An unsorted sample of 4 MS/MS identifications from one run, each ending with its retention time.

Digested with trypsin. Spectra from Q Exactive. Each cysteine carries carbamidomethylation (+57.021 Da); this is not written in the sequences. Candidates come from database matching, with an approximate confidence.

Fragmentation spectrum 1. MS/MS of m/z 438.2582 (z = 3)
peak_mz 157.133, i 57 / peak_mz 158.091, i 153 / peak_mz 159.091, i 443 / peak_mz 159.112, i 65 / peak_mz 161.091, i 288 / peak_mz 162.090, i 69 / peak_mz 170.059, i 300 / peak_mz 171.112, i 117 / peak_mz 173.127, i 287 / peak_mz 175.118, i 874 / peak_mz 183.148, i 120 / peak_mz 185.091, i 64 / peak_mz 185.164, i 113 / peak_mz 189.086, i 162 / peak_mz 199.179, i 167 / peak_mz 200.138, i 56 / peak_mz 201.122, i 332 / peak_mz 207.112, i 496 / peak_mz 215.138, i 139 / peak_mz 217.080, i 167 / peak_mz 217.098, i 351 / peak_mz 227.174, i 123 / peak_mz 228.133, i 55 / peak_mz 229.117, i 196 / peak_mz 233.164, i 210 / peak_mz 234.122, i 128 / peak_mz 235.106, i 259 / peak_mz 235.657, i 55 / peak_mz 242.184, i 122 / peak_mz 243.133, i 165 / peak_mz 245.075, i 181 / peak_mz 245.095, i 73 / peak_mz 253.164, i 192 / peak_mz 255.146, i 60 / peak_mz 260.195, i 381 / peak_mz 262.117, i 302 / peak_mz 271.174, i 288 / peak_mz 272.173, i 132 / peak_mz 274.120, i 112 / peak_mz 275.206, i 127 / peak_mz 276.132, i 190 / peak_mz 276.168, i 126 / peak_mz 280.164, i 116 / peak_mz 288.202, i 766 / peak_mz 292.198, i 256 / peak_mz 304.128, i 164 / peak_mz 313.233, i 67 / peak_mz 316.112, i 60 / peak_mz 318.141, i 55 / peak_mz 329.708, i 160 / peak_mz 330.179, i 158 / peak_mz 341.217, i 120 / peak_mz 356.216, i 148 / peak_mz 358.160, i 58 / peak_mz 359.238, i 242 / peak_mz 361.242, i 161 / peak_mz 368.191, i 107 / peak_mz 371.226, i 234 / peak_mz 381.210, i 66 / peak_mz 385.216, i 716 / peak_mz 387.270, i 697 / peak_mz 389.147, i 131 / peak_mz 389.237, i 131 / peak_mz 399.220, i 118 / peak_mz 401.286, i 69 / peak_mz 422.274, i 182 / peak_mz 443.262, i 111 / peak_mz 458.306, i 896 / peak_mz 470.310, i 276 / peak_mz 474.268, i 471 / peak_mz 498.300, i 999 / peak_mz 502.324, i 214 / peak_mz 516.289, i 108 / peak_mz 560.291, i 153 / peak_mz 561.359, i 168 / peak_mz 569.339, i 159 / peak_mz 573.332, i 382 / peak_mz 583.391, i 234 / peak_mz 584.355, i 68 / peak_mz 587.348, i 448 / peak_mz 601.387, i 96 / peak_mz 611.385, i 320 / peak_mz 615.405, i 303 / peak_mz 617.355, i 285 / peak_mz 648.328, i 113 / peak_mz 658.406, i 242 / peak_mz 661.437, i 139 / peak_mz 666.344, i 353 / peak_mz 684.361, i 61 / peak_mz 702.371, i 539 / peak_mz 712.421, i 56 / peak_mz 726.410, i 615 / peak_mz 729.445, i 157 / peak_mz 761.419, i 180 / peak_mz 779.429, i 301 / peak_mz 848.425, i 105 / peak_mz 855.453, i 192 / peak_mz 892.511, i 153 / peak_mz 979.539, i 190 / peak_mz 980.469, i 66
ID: LRDLLDEAIVR, 0.98
Annotated peaks: y1-NH3 (158.091), y1 (175.118), b2-NH3 (253.164), internal DEA (316.112), internal LDE (358.160), b3-NH3 (368.191), b3 (385.216), y3 (387.270), y4 (458.306), b4 (498.300), y5-H2O (569.339), a5 (583.391), y5 (587.348), b5 (611.385), y6-H2O (684.361), y6 (702.371), b6 (726.410), b7 (855.453)
tR = 96.0 min

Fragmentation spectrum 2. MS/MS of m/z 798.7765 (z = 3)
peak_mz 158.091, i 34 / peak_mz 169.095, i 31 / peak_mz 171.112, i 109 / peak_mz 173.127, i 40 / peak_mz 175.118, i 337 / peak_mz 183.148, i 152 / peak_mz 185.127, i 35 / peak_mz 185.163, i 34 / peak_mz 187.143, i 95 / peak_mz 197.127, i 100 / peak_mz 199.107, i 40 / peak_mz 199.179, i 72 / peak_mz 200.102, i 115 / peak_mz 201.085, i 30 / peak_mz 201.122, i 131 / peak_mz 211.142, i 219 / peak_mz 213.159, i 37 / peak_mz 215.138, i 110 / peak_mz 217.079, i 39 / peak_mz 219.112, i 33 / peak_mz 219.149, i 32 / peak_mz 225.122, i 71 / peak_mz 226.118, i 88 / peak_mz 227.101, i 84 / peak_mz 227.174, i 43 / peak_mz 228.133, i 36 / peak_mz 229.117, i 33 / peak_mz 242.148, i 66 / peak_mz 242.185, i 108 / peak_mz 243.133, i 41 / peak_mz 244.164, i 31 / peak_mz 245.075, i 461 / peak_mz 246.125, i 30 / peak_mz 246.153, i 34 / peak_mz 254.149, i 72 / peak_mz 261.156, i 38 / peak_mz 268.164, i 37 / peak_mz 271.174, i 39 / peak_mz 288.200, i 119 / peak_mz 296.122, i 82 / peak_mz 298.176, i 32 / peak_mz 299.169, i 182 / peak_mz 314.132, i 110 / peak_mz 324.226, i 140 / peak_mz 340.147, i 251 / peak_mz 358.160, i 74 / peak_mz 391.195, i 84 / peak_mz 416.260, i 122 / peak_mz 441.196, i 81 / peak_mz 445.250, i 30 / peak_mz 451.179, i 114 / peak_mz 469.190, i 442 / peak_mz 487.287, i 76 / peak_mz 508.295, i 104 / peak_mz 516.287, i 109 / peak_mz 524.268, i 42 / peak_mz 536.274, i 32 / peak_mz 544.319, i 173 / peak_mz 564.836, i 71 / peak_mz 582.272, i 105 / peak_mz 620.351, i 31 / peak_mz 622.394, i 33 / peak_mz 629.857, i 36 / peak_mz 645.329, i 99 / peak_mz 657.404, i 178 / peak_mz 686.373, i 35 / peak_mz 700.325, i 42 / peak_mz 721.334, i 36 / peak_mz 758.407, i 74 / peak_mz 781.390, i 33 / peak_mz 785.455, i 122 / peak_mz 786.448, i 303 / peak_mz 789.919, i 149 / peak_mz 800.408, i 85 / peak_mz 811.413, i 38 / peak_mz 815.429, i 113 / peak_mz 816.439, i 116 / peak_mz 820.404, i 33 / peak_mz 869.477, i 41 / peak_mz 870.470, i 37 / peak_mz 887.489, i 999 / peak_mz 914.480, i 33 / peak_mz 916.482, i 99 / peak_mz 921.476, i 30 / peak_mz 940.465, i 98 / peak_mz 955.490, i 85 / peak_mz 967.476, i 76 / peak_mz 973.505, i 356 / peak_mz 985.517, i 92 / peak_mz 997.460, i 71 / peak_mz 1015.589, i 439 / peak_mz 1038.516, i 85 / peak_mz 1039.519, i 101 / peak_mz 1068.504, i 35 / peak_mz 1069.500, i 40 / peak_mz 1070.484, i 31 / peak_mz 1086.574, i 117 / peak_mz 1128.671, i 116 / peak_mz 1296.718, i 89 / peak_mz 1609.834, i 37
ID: QAVPLLYPESPLIGTGIEAQAAR, 0.99
Annotated peaks: y1-NH3 (158.091), y1 (175.118), b2 (200.102), y2 (246.153), internal AVP (268.164), a3 (271.174), internal PES-H2O (296.122), internal SPL (298.176), b3 (299.169), internal PES (314.132), internal PLL (324.226), y4 (445.250), internal PLLY (487.287), y5 (516.287), internal PESPL (524.268), b6 (622.394), y6 (645.329), y7 (758.407), b7 (785.455), y8 (815.429), y8 13C (816.439), y9 (916.482), y10-H2O (955.490), y10 (973.505), y11 (1086.574), y13 (1296.718), y16 (1609.834)
tR = 129.6 min

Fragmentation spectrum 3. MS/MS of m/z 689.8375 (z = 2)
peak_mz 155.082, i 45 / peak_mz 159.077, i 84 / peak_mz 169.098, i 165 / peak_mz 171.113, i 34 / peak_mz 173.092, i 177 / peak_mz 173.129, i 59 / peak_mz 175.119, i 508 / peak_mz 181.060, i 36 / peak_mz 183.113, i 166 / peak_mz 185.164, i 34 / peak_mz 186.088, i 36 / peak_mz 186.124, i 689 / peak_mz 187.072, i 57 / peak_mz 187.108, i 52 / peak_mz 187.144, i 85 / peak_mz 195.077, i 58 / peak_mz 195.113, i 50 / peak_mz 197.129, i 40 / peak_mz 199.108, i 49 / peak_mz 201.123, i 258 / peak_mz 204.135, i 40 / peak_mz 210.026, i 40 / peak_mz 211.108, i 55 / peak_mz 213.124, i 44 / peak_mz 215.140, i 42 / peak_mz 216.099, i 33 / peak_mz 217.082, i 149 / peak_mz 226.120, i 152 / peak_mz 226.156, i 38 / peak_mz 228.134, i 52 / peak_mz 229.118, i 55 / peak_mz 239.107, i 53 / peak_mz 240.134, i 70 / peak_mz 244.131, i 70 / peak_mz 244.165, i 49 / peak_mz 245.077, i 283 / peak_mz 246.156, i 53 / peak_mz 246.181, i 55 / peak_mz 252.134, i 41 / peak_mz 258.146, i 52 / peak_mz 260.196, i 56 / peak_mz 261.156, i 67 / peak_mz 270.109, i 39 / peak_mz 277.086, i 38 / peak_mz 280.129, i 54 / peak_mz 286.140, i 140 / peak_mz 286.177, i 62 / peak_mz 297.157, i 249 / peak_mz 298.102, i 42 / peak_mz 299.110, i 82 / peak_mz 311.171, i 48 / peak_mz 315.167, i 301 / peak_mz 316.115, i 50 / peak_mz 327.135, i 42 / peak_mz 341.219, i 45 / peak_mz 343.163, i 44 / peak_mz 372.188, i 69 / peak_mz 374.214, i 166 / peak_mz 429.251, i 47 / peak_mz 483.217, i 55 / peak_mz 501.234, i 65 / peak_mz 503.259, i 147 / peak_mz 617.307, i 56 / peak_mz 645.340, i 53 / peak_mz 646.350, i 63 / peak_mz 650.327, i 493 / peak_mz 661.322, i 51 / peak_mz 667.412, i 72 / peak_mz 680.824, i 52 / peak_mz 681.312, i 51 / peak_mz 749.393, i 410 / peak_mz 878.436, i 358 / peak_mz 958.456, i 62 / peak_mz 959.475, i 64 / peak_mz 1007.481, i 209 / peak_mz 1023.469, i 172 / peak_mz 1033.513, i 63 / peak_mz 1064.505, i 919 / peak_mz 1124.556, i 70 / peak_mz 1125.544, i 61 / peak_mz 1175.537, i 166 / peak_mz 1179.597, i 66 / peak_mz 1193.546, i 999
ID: GKEGEEVFEQAR, 0.99
Annotated peaks: internal EG-CO (159.077), b2-NH3 (169.098), y1 (175.119), b2 (186.124), internal EG (187.072), internal EV-CO (201.123), internal EV-H2O (211.108), internal EV (229.118), internal KE-H2O (240.134), y2 (246.156), internal KE (258.146), b3-H2O (297.157), internal EGE-H2O (298.102), b3 (315.167), internal EGE (316.115), b4 (372.188), y3 (374.214), b5-H2O (483.217), b5 (501.234), y4 (503.259), y5 (650.327), y11++ (661.322), parent-H2O++ (680.824), y6 (749.393), y7 (878.436), y8 (1007.481), y9 (1064.505), y10-H2O (1175.537), y10 (1193.546)
tR = 39.9 min

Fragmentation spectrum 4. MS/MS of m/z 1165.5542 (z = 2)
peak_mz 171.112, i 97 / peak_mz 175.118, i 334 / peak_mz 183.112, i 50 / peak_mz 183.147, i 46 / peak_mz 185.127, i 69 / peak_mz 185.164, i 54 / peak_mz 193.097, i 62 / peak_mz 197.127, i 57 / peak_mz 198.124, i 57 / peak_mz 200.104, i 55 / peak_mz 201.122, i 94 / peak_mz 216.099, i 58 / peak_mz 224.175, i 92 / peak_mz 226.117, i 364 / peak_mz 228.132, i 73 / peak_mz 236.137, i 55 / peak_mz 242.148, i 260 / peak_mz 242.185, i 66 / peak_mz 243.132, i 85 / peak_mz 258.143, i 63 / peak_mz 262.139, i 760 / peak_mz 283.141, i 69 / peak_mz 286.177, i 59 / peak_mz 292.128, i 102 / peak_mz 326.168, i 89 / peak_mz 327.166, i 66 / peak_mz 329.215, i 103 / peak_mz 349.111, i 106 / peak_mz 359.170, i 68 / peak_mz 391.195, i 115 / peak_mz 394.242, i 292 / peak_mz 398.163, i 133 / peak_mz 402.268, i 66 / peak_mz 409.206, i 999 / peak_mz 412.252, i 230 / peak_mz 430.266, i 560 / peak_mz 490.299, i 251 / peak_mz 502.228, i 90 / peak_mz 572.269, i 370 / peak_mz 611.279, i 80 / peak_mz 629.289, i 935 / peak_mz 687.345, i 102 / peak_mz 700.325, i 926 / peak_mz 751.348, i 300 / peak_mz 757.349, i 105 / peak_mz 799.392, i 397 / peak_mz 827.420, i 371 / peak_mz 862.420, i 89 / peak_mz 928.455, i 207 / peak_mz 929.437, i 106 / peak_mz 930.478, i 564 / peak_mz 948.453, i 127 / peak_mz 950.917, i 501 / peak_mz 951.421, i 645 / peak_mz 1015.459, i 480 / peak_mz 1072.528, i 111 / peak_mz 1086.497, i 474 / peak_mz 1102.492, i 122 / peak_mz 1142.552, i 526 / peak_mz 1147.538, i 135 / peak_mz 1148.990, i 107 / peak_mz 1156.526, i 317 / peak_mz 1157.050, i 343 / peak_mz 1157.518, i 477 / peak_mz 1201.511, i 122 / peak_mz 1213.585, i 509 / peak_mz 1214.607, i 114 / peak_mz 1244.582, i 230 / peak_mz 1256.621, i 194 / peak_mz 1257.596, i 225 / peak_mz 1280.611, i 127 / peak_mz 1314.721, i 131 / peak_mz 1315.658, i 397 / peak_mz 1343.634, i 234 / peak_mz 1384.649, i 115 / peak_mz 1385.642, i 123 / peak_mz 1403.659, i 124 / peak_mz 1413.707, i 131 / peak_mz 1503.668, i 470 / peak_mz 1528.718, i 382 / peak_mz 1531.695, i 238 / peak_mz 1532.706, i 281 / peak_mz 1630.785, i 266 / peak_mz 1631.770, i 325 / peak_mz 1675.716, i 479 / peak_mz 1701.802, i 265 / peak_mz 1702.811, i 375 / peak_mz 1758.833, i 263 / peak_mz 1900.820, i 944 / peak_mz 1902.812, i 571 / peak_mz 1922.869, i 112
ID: KLSTPQGDCSGLASEVAGYFDK, 0.99
Annotated peaks: internal GL (171.112), internal LS-H2O (183.112), internal LA (185.127), internal PQ-CO (198.124), internal LS (201.122), b2-H2O (224.175), internal PQ (226.117), internal VAG (228.132), internal GLA (242.148), b2 (242.185), internal SGL (258.143), y2 (262.139), internal AGY (292.128), internal TPQ (327.166), b3 (329.215), y3-H2O (391.195), internal PQGD (398.163), a4 (402.268), y3 (409.206), b4-H2O (412.252), b4 (430.266), y4 (572.269), y5-H2O (611.279), y5 (629.289), y6 (700.325), b15-H2O++ (757.349), y7 (799.392), b8 (827.420), y18++ (950.917), y18++ 13C (951.421), y9 (1015.459), y10 (1086.497), parent-H2O++ (1156.526), b12 (1244.582), y12 (1256.621), y13 (1343.634), b14-H2O (1384.649), b14-NH3 (1385.642), y14 (1503.668), b15 (1531.695), b15 13C (1532.706), b16 (1630.785), y16 (1675.716), b17 (1701.802), b17 13C (1702.811), b18 (1758.833), y18 (1900.820)
tR = 112.7 min